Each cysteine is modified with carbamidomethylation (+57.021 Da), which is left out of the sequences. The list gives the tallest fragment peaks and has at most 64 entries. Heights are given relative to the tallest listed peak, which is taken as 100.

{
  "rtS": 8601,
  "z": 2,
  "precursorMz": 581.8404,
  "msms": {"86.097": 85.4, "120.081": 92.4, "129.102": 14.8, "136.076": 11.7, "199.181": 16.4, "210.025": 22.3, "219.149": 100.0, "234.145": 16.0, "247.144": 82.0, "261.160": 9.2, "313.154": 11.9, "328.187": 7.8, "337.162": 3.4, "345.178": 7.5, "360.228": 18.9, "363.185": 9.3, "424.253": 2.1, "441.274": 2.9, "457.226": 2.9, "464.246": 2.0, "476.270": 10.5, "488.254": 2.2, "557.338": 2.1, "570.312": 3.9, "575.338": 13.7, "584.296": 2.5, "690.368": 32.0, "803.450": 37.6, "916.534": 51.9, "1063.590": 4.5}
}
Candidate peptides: {"VFLIDVLESK": "confident, 99%"}
Backbone bonds with an ion: 7 of 9
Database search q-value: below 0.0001
Protein's organism: Caenorhabditis elegans
Stretches of unproven order: V1-F2, S9-K10
Assignments: 234.145 is y2 | 363.185 is y3 | 476.270 is y4 | 575.338 is y5 | 690.368 is y6 | 803.450 is y7 | 916.534 is y8 | 247.144 is b2 | 360.228 is b3 | 129.102 is y1-H2O | 345.178 is y3-H2O | 219.149 is a2 | 261.160 is internal-FL | 328.187 is internal-IDV | 441.274 is internal-LIDV | 457.226 is internal-DVLE | 86.097 is immonium L/I | 120.081 is immonium F

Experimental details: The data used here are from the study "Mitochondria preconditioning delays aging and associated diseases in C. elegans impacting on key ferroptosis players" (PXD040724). Sample: Caenorhabditis elegans. Experimental condition: material: whole worms; extract: tryptic digest of worm lysate. Proteolytic enzyme: trypsin. Instrument for these spectra: Q Exactive.